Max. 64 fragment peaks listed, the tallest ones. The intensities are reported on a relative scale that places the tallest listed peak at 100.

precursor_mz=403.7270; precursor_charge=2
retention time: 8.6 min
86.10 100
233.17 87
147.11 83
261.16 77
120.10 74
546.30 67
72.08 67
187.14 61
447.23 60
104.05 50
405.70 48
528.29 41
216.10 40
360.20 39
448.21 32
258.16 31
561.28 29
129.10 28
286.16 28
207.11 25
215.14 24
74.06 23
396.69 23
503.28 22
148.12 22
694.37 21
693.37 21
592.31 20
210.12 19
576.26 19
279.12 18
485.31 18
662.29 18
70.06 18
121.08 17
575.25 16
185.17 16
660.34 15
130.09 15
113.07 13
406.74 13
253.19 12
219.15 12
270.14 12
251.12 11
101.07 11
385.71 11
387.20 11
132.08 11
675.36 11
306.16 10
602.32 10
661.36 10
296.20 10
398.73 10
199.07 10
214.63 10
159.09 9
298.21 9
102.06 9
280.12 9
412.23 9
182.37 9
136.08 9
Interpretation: IFVSGAGR
Estimated probability: 99%
PTMs: none
Formula: C36H59N11O10
Calculated monoisotopic mass: 805.4446 Da
Precursor mass error: -6.4 ppm
Intensity explained: 36%
Cleavages seen: 4 of 7
Protein match: 3-hexulose-6-phosphate synthase (hpsi2, G4T2U5)
Residues: 249-256
Protein's organism: Methylotuvimicrobium alcaliphilum
Precursor neutral mass: 805.439 Da
Residues the ladder does not order: G5-R8
Assignments: imm V 72.08, imm L/I 86.10, int. SGA 216.10, a2 233.17, b2 261.16, y4 360.20, y5 447.23, y6-H2O 528.29, y6 546.30, y7-H2O 675.36, y7 693.37

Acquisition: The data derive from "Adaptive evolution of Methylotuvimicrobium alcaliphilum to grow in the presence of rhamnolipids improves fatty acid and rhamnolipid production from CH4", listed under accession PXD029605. The sample derives from Methylotuvimicrobium alcaliphilum 20Z. Sample details: material: cells; medium: Pi medium with methane. Peptides were generated by digestion with trypsin. The measurements were made on 6550 iFunnel Q-TOF LC/MS.